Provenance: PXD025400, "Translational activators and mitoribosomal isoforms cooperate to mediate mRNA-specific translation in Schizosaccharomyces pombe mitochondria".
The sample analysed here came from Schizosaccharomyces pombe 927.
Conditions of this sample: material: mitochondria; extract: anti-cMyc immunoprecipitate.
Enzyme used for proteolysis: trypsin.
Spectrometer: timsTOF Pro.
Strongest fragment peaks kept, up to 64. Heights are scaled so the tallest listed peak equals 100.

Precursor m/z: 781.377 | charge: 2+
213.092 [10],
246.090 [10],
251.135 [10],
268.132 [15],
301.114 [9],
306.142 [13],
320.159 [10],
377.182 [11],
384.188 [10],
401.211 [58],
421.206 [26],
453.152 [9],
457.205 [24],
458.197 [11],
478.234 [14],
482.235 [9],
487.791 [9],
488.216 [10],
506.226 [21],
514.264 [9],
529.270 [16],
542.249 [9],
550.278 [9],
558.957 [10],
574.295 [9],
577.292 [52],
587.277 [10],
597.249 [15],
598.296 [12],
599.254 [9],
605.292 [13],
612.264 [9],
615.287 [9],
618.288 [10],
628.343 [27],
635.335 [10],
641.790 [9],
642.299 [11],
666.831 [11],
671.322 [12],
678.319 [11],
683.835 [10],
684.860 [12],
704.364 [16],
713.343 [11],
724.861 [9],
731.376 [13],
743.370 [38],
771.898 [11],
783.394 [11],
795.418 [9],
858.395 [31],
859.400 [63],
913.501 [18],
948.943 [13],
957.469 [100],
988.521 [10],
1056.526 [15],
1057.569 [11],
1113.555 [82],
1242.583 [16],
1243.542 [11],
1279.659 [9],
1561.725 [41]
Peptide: GYVEGVVDDVQPER (0.99)
PTMs: none
Formula: C67H104N18O25
Bonds covered: 9 of 13
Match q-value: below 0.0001
Organism: Schizosaccharomyces pombe
Observed mass: 1560.739 Da
Residues whose order the peaks leave open: G1-V3, P12-R14
Fragment annotation:
ion	m/z
y3	401.21
y4	529.27
y5	628.34
y6	743.37
y7	858.40
y8	957.47
y9	1056.53
y10	1113.56
y11	1242.58
b3	320.16
b5	506.23
b6	605.29
b7	704.36
y3-NH3	384.19
b5-H2O	488.22
b6-H2O	587.28